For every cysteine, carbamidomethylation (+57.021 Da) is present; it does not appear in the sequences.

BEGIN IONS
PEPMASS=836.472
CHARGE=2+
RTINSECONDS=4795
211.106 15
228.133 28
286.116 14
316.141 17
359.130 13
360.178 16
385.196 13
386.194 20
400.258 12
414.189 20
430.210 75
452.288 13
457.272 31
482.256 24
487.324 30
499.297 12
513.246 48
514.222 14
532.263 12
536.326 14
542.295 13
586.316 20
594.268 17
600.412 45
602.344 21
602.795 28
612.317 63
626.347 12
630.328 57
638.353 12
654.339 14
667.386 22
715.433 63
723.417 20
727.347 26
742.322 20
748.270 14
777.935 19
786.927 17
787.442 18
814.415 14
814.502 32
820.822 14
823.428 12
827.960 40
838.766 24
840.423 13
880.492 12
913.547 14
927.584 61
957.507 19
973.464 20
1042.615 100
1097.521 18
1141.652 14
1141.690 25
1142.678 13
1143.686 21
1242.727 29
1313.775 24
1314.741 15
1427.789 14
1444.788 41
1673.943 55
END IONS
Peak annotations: 211.106: b(2)-NH3 | 228.133: b(2) | 430.210: b(4) | 487.324: y(5) | 513.246: b(5)-H2O | 600.412: y(6) | 612.317: b(6)-H2O | 630.328: b(6) | 715.433: y(7) | 727.347: b(7)-H2O | 777.935: y(15)-H2O(2+) | 786.927: y(15)(2+) | 814.502: y(8) | 827.960: precursor-NH3(2+) | 840.423: b(8)-H2O | 927.584: y(9) | 957.507: b(9) | 1042.615: y(10) | 1141.690: y(11) | 1242.727: y(12) | 1313.775: y(13) | 1427.789: y(14)-NH3 | 1444.788: y(14)
Potential peptides:
1. VQMATVDIVDIAGLVK	99%
Formula: C74H130N18O23S | Calculated monoisotopic mass: 1670.9277 Da | Taxon: Flavobacterium johnsoniae | Observed mass: 1670.929 Da | Order not fixed by the main ion series: A12-K16

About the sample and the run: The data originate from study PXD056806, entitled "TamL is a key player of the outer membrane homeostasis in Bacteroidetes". Sample from Flavobacterium johnsoniae. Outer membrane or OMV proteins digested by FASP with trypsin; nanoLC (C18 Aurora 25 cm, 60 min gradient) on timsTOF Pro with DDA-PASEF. The sample: medium: CYE medium. The proteins had been digested by trypsin. Note that the instrument was timsTOF Pro.